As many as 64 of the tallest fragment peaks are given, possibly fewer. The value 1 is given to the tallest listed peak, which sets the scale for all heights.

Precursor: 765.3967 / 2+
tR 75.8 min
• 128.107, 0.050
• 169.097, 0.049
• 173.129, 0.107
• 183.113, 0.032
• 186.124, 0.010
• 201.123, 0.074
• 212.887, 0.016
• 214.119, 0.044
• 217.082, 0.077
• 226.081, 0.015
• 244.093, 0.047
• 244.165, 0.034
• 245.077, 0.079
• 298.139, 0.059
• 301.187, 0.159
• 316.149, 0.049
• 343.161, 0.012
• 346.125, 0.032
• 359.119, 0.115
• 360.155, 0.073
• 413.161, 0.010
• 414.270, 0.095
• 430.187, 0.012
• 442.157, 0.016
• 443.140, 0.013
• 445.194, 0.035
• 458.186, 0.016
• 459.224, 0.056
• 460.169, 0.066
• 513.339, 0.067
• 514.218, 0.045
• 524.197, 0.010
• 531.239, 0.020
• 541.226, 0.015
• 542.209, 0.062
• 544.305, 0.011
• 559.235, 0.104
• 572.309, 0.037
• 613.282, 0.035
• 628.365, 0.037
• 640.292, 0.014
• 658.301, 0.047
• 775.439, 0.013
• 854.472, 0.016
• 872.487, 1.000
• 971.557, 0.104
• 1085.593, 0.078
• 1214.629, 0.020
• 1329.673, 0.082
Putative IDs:
* VTDENVPFDVLGPK 99%
Precursor error: +1.0 ppm
Observed mass: 1528.779 Da
Interpreted peaks: 872.487 -> y8; 301.187 -> y3; 359.119 -> internal DEN; 173.129 -> a2; 559.235 -> b5; 971.557 -> y9; 414.270 -> y4; 1329.673 -> y12; 245.077 -> internal DE; 1085.593 -> y10; 217.082 -> internal TD; 201.123 -> b2; 360.155 -> internal PFD; 513.339 -> y5; 460.169 -> internal TDEN; 542.209 -> b5-NH3; 298.139 -> b3-H2O; 459.224 -> internal VPFD; 316.149 -> b3; 244.093 -> internal EN; 658.301 -> b6; 214.119 -> internal NV; 628.365 -> y6; 572.309 -> internal PFDVL; 445.194 -> b4; 244.165 -> y2; 183.113 -> b2-H2O; 346.125 -> internal TDE; 1214.629 -> y11; 531.239 -> a5; 458.186 -> internal DENV; 854.472 -> y8-H2O; 226.081 -> internal EN-H2O; 541.226 -> b5-H2O; 640.292 -> b6-H2O; 775.439 -> y7; 343.161 -> internal ENV; 186.124 -> internal NV-CO

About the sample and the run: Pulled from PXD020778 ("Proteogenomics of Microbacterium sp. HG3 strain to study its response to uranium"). The material is from Microbacterium sp. Sample details: strain: HG3. Proteolytic enzyme: trypsin. What were the spectra measured on? Q Exactive HF.